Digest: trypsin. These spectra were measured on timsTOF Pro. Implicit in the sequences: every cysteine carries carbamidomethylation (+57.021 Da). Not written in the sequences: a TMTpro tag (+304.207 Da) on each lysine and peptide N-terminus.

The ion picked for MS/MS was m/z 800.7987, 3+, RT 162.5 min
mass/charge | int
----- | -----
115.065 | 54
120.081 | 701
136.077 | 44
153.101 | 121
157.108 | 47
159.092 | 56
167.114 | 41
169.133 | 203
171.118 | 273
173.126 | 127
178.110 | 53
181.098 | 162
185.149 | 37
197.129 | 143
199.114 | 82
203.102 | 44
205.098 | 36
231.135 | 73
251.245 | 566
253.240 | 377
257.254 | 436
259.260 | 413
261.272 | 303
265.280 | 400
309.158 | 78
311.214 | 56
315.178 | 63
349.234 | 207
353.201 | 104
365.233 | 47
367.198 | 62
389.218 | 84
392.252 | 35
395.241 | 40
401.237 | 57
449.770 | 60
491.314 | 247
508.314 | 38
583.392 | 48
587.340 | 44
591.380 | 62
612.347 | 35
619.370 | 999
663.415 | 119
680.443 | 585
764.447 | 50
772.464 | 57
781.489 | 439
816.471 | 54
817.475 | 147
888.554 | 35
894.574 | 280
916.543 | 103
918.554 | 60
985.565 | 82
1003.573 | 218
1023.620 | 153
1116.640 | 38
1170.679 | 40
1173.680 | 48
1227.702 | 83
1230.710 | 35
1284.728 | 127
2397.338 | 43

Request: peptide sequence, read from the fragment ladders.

The 3+ precursor at m/z 800.7987 corresponds to a neutral mass of 2399.374 Da.

The y series is read from the C-terminus and starts from water plus a proton (19.018):
y? 583.392: +564.374 = unidentified residues
y? 680.443: +97.051 = P
y? 781.489: +101.046 = T
y? 894.574: +113.085 = L/I
y? 1023.620: +129.046 = E
y? 1170.679: +147.059 = F
y? 1227.702: +57.023 = G
y? 1284.728: +57.026 = G
From: last y ion; to: whole peptide (MH+); difference: 1115.65 = unidentified residues

Reading from the N-terminal end, the b series starts at a proton (1.007):
b1 392.252: +391.245 = S with the terminal +304.21
b2 491.314: +99.062 = V
b3 619.370: +128.056 = Q
b5 817.475: +198.105 = a gap that may be P + T (this step gives no order)
b6 916.543: +99.068 = V
b7 1003.573: +87.030 = S
b8 1116.640: +113.067 = L/I
b9 1173.680: +57.040 = G
b10 1230.710: +57.030 = G

What the steps support is SVQ{198.105}VSLGGFELTP{564.374}; they leave the rest open. L stands for leucine or isoleucine, which have the same mass.

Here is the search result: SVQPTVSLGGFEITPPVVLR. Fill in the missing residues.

198.105: PT, 198.100 by calculation
564.374: PVVLR, 564.375 by calculation
Peptide mass: 2399.375 Da (calculated).

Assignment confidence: 99%
Marked peaks:
120.081 → imm(F)
157.108 → y1-H2O
169.133 → PV-CO internal
197.129 → PV internal
205.098 → GF internal
392.252 → b1
401.237 → TVSL internal
491.314 → b2
583.392 → y5
591.380 → a3
619.370 → b3
663.415 → y6-NH3
680.443 → y6
781.489 → y7
817.475 → b5
894.574 → y8
916.543 → b6
985.565 → b7-H2O
1003.573 → b7
1023.620 → y9
1116.640 → b8
1170.679 → y10
1173.680 → b9
1227.702 → y11
1230.710 → b10
1284.728 → y12